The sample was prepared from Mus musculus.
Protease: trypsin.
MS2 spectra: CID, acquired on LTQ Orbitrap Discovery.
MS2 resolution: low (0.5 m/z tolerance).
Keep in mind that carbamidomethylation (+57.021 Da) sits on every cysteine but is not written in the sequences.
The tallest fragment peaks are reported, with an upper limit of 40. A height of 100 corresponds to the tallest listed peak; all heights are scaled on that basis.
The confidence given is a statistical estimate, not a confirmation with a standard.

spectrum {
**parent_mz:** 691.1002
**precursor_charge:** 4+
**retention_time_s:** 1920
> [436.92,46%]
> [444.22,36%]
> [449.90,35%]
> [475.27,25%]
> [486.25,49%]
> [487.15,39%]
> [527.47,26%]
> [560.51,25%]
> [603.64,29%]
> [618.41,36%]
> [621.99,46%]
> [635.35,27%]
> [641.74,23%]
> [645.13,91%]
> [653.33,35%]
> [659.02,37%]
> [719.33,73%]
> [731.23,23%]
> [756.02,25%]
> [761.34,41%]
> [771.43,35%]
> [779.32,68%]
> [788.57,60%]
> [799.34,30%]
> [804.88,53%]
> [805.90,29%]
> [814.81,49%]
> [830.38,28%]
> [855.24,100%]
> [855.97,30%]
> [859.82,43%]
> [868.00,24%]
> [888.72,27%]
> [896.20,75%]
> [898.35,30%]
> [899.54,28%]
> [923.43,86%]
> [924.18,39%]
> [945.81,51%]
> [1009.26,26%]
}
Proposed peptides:
1. ADYEKHKVYACE(+14.02)VTHQGLSSPVTK | 85%
Modified residues: methylation on E12 | Mass error: +6.4 ppm | Matched intensity: 49% | Order not shown by the fragments: A1-K5, H6-K7, C11-T14, G17-L18, P21-K24
Annotated peaks: y4 = 444.22, y6 = 618.41, y8 = 788.57, y10 2+ = 527.47, y14 2+ = 779.32, y15 2+ = 814.81, y16 2+ = 896.20, y17 2+ = 945.81, y19 3+ = 719.33, b7 2+ = 436.92, b10 2+ = 603.64, b14 2+ = 855.24, b15 2+ = 923.43, b16 3+ = 659.02, b13 2+ or y21 3+ = 804.88